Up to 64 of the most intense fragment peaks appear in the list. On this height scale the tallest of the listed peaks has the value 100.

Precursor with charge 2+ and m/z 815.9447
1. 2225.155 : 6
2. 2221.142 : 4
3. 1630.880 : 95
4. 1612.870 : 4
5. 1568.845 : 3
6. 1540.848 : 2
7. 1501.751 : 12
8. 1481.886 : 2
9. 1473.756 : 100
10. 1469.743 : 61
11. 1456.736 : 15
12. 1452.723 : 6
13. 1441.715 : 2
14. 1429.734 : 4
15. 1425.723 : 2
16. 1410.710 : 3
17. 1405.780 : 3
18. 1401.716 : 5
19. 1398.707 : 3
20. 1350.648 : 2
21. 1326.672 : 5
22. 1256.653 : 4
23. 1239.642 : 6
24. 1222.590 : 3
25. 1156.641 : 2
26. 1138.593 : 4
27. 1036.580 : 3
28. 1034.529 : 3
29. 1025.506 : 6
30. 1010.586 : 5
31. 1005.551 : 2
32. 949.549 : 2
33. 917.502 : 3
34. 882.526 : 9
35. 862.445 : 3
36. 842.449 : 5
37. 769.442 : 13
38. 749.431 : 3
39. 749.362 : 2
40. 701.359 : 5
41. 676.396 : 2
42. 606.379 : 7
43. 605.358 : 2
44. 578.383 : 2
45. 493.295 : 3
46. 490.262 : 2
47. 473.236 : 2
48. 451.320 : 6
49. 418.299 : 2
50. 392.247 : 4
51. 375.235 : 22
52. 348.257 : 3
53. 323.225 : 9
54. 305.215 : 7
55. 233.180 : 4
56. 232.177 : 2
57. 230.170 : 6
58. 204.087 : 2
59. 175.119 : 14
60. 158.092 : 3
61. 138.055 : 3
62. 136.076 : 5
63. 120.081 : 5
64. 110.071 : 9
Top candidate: (tmtpro)-STLYLQMDSLR
Match confidence: 99%
Close rivals: n/a
Mods: a TMTpro tag on the N-terminus
Elemental formula: C65[13C]7H120N16[15N]2O22S
Calculated monoisotopic mass: 1629.8721 Da
Error: +1.7 ppm
Intensity explained: 40%
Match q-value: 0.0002
Neutral mass: 1629.875 Da
Annotated peaks:
| m/z | ion |
|---|---|
| 136.076 | Y immonium |
| 158.092 | y1-NH3 |
| 175.119 | y1 |
| 305.215 | cleaved tag |
| 375.235 | y3 |
| 392.247 | b1 |
| 473.236 | y4-NH3 |
| 490.262 | y4 |
| 493.295 | b2 |
| 578.383 | a3 |
| 606.379 | b3 |
| 749.362 | y6 |
| 769.442 | b4 |
| 862.445 | y7 |
| 882.526 | b5 |
| 1010.586 | b6 |
| 1025.506 | y8 |
| 1138.593 | y9 |
| 1239.642 | y10 |
| 1256.653 | b8 |
| 1630.880 | precursor |

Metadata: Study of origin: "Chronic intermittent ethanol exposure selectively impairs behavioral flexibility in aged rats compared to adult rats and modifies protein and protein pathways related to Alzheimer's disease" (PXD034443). The sample derives from Rattus norvegicus. Recorded for this sample: material: hippocampus; time: aged (70 weeks old at start); tmt mix: ethanol gavage and water gavage rats; fraction: 7. The proteins underwent trypsin digestion. Analysis was carried out on Q Exactive HF.